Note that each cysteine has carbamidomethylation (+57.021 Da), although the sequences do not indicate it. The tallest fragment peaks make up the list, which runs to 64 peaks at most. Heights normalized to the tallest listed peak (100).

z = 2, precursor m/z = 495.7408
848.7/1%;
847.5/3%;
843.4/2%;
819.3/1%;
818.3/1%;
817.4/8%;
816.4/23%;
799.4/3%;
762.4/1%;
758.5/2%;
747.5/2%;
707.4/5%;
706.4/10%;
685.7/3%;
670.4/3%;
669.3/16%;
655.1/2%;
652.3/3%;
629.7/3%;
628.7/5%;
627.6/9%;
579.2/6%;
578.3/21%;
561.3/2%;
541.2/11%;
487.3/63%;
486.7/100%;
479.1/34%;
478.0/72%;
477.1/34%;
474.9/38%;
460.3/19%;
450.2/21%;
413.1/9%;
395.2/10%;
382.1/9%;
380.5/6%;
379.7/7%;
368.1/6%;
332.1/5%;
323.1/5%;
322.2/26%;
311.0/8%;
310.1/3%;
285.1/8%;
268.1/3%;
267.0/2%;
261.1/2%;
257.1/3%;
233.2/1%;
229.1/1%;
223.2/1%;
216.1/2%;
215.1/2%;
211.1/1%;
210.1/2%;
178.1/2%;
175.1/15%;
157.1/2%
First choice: [Formyl]-QQQQQFR (90%)
Modified residues: formylation on the N-terminus; Chemical formula: C41H63N15O14; Share of listed intensity explained: 44%; Cleavages seen: 5 of 6; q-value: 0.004; Protein: SWI/SNF chromatin-remodeling complex subunit SNF5 (SNF5, P18480); Position in protein: 206-212; Protein's organism: Saccharomyces cerevisiae; Precursor neutral mass: 989.467 Da; Order not shown by the fragments: Q1-Q2
Explained peaks: 175.1 = y1; 257.1 = a2; 268.1 = b2-NH3; 285.1 = b2; 322.2 = y2; 395.2 = b3-H2O; 413.1 = b3; 450.2 = y3; 486.7 = precursor-H2O++; 541.2 = b4; 561.3 = y4-NH3; 578.3 = y4; 579.2 = y4 iso1; 652.3 = b5-NH3; 669.3 = b5; 670.4 = b5 iso1; 706.4 = y5; 707.4 = y5 iso1; 799.4 = b6-NH3; 816.4 = b6

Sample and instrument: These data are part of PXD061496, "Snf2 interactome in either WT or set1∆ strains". The sample was prepared from Saccharomyces cerevisiae. Recorded for this sample: material: Snf2-GFP affinity purification; extract: GFP nanobody pull-down, in-gel trypsin digest. Proteins were cut into peptides with trypsin. Data were collected on Orbitrap Fusion. Expect fragment mass errors of up to 0.5 m/z.